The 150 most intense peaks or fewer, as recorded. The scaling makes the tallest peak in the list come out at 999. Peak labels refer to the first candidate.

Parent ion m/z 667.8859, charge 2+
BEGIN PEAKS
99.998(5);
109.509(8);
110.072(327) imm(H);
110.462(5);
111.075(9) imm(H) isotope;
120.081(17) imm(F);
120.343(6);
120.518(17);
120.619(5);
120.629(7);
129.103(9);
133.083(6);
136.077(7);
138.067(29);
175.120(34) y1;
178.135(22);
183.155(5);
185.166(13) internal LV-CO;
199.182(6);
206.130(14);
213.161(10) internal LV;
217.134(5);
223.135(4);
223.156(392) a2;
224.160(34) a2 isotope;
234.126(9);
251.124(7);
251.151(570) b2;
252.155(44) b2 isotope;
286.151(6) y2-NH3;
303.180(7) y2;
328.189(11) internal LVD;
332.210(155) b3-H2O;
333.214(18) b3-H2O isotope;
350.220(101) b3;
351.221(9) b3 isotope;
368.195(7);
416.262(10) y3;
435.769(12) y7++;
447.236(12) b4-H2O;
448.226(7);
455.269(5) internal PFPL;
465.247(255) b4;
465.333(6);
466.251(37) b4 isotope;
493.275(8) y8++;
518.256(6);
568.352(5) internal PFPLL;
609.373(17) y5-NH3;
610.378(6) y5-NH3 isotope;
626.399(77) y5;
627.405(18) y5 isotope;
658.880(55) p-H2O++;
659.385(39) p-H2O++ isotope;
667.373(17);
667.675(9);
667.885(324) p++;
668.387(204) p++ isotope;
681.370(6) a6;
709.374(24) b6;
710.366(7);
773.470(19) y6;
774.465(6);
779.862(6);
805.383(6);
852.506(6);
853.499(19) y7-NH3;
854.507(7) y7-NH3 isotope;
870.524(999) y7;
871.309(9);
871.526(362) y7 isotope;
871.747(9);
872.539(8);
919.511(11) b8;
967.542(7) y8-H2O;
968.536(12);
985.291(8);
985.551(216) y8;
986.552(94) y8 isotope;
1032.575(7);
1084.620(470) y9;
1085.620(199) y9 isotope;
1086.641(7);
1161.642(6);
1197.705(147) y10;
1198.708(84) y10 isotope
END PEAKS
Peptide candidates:
1. HLVDPFPLLQR	99%
Molecular formula: C63H99N17O15
Share of listed intensity explained: 94%
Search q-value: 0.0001
Neutral mass: 1333.757 Da
Residues whose order the peaks leave open: P7-L8

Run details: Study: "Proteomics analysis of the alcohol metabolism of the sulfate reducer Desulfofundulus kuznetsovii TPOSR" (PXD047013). Biological source: Desulfofundulus sp. TPOSR. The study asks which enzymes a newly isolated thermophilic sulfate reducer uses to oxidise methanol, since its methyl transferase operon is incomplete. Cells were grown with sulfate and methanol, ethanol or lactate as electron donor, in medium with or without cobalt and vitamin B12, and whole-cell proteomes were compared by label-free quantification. Sample conditions: strain: TPOSR (DSM 110707); genome: GCF_011393055.1; material: cells; treatment: lactate (20 mM) as electron donor; time: mid-exponential phase. Protein digestion was performed with trypsin. Mass spectrometer: Orbitrap Exploris 480. Fragmentation method: HCD.